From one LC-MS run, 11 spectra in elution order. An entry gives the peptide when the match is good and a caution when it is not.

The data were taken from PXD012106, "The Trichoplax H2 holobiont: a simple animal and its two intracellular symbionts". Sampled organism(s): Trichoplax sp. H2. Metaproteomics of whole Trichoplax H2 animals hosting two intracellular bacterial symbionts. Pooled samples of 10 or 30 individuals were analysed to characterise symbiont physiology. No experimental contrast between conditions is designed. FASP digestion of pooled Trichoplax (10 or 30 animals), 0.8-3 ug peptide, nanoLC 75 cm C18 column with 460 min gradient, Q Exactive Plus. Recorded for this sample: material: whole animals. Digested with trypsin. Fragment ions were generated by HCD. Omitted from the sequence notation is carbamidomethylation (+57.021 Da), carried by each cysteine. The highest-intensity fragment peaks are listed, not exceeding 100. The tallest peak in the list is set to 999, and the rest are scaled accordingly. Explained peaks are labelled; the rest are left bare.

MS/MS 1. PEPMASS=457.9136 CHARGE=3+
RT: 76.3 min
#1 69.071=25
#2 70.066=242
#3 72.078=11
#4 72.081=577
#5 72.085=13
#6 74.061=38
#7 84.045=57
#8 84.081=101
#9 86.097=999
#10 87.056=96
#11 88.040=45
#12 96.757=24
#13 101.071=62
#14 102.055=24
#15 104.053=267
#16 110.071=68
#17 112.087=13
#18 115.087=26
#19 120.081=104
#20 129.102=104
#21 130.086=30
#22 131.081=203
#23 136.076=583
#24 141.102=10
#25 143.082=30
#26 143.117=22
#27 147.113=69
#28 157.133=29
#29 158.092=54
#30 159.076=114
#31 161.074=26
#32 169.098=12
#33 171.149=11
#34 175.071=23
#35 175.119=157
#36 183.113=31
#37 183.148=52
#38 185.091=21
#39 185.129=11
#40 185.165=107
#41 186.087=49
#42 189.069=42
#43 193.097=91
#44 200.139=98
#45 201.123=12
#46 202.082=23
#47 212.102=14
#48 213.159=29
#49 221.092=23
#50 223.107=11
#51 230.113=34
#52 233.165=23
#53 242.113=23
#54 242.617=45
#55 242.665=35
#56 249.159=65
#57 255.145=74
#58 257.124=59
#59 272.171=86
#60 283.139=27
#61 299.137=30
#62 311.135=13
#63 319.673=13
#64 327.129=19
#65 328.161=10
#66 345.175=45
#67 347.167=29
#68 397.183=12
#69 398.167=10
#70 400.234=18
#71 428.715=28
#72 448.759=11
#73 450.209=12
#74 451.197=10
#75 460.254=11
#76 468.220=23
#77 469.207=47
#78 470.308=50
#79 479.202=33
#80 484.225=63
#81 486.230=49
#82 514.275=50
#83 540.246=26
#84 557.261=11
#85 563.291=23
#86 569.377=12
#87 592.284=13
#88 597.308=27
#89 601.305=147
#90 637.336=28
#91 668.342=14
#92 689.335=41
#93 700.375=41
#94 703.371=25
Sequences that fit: no reliable match
Observed mass: 1370.719 Da

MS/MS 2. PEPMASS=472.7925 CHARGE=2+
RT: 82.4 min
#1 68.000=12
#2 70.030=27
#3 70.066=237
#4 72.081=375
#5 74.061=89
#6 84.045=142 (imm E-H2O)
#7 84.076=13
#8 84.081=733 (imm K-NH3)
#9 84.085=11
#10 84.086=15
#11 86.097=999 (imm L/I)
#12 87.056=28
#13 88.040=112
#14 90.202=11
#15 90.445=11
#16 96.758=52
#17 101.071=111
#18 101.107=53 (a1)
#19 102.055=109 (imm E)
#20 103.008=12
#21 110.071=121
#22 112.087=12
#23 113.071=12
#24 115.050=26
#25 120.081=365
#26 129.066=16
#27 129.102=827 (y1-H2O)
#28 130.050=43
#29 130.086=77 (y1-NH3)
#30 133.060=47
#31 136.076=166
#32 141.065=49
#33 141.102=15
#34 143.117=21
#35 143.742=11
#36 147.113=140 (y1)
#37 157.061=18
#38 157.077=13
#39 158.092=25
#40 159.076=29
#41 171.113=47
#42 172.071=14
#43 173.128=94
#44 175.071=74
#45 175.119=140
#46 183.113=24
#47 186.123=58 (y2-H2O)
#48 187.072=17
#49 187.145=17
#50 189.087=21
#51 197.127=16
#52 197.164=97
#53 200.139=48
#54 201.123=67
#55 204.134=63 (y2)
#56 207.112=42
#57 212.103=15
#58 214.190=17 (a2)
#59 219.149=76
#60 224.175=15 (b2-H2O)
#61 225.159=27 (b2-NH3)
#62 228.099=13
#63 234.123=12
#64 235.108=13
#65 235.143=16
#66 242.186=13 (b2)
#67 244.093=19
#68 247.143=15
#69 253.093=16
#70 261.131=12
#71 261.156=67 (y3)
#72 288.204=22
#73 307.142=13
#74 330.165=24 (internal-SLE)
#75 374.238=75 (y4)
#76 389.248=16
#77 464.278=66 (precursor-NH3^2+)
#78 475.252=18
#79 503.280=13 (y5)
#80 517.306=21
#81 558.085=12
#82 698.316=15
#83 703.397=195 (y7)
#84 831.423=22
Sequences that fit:
1) KISLELGGK 0.90
PTMs: none; Precursor mass error: +0.2 ppm; Intensity explained: 54%; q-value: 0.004; Observed mass: 943.570 Da

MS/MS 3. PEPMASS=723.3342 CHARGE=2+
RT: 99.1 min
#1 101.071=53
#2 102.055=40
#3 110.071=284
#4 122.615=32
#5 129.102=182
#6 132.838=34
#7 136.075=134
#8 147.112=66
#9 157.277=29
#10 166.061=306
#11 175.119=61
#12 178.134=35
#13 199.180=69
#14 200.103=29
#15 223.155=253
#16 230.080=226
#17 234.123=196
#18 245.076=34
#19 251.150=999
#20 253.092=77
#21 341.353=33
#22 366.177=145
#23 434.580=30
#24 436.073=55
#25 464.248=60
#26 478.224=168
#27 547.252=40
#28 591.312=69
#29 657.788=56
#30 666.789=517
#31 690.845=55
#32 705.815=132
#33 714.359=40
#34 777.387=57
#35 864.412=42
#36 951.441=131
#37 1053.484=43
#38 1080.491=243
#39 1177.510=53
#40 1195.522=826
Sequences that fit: unidentified
Observed mass: 1444.654 Da

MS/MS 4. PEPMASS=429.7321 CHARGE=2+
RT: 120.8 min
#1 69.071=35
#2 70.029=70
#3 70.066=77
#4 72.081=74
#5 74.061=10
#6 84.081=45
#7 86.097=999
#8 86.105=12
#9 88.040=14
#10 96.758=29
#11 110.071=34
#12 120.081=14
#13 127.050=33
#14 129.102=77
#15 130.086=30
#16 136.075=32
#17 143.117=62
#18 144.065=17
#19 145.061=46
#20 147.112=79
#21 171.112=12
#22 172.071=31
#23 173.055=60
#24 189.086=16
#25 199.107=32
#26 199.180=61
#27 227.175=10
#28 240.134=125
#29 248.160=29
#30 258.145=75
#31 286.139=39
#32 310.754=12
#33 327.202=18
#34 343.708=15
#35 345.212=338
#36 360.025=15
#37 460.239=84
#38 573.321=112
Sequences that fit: no reliable match
Observed mass: 857.450 Da

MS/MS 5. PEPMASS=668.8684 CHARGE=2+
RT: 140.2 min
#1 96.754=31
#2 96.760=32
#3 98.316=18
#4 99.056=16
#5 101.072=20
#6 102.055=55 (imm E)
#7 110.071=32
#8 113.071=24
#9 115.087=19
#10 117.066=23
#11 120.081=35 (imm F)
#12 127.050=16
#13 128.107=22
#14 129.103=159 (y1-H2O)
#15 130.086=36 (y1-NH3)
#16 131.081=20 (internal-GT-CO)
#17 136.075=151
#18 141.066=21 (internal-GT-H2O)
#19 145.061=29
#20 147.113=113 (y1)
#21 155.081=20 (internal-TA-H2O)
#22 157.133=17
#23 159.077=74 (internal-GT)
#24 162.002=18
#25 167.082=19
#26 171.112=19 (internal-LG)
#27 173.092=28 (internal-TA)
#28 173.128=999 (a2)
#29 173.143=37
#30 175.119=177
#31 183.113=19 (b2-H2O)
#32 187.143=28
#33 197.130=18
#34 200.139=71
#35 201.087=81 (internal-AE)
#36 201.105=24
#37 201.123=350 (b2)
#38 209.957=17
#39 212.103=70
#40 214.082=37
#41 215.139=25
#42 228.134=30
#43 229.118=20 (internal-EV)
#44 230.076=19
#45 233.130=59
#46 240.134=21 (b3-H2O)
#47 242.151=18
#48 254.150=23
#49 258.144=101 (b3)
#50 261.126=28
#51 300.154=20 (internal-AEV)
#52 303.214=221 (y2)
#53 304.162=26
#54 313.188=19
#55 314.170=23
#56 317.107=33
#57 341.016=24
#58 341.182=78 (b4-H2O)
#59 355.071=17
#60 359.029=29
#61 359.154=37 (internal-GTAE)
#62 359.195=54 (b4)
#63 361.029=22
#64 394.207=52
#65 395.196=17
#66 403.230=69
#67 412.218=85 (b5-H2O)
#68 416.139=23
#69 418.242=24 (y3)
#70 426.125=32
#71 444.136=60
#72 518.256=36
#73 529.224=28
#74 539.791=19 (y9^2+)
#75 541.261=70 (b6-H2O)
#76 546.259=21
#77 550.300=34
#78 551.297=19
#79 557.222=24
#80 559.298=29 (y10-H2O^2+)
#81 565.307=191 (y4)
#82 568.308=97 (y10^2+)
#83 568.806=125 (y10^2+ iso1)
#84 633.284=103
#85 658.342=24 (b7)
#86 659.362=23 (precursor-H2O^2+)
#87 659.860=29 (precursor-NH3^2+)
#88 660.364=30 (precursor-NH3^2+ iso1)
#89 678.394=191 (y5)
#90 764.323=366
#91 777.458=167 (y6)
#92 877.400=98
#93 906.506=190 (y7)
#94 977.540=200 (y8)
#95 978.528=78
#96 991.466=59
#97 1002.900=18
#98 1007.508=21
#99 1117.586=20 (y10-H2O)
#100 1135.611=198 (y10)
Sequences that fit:
1) SLGTAEVIFDRK isolated at M+1 0.90
PTMs: none; Intensity explained: 63%; Observed mass: 1335.722 Da (M+1 peak)
Probable second peptide in the scan: GSSDNIMDDVER (2+, m/z 669.29): b2 145.061, y1 175.119, y2 304.162, y3 403.230, y4 518.256, y5 633.284, y6 764.323

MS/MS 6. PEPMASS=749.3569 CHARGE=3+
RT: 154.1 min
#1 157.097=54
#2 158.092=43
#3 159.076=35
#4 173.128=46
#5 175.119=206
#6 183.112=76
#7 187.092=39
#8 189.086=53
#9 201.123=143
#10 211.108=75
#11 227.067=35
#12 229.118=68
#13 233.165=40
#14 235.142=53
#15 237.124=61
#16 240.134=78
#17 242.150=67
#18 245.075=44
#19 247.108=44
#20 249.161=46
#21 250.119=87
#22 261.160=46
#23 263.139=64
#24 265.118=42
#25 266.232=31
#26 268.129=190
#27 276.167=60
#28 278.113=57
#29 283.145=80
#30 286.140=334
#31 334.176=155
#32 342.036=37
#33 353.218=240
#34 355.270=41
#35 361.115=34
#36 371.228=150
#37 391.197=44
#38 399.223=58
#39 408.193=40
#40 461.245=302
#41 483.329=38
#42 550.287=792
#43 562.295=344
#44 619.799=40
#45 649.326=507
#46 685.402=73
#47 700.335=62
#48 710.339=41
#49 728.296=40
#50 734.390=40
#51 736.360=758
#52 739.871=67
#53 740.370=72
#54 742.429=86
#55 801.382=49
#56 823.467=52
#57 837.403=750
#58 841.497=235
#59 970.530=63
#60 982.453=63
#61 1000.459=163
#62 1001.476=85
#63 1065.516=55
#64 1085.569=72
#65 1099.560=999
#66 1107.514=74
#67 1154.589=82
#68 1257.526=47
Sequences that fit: unassigned
Observed mass: 2245.049 Da

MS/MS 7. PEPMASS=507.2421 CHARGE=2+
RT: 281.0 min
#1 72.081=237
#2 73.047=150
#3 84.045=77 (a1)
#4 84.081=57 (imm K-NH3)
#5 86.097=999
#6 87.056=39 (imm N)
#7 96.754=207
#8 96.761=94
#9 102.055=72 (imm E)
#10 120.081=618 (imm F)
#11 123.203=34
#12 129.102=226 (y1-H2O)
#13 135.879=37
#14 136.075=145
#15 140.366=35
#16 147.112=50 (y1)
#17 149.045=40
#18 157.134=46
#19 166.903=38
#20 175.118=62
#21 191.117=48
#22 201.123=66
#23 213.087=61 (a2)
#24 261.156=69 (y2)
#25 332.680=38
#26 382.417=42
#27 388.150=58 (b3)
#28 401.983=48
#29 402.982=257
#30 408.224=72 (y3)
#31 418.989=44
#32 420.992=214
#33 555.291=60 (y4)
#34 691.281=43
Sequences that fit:
1) (pyro)-QEFAFFNK 0.75
2) something unlisted 0.25
Observed mass: 1012.470 Da

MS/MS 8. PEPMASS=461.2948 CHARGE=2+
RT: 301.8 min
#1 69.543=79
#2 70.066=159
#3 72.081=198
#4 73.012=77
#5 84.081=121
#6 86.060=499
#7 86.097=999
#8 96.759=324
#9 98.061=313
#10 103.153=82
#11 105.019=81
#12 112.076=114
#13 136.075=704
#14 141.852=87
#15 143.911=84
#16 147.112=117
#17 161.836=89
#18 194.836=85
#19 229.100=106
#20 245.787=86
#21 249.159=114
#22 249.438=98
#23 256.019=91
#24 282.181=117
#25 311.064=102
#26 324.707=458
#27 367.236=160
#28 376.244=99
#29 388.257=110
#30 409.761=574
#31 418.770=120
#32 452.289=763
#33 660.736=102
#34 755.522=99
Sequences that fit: no confident match
Observed mass: 920.575 Da

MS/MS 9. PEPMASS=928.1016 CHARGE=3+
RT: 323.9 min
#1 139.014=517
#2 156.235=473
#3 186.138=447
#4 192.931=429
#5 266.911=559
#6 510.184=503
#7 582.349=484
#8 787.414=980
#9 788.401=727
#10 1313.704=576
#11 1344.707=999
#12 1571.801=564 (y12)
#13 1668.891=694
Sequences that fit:
1) SASQSKNYCNAAEEFWKLYQTTR 0.30
2) something unlisted 0.70
Observed mass: 2781.283 Da

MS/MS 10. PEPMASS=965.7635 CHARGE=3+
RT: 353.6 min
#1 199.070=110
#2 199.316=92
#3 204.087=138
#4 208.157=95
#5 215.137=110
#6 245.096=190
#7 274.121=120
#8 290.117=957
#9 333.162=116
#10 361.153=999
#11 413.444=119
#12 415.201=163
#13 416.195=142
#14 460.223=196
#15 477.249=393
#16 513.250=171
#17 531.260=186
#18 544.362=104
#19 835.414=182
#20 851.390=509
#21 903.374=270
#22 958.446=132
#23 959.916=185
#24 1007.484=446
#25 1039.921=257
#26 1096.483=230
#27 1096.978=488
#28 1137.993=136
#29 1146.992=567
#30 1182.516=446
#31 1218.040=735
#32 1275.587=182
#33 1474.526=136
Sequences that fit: none found
Observed mass: 2894.269 Da

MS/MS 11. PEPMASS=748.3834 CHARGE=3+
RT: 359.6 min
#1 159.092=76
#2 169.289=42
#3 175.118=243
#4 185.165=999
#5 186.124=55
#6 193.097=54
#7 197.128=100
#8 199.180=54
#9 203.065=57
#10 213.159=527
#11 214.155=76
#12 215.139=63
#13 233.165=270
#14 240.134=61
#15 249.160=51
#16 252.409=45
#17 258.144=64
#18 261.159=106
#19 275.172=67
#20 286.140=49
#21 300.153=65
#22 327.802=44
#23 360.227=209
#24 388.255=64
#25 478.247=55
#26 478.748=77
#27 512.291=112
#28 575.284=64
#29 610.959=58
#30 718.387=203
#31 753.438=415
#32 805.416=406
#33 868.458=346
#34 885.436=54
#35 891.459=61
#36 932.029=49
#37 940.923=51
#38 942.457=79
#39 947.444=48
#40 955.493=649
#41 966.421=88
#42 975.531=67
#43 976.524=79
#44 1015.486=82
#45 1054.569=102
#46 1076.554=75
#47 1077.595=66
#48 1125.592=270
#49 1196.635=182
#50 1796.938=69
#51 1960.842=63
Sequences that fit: no peptide assigned
Observed mass: 2242.128 Da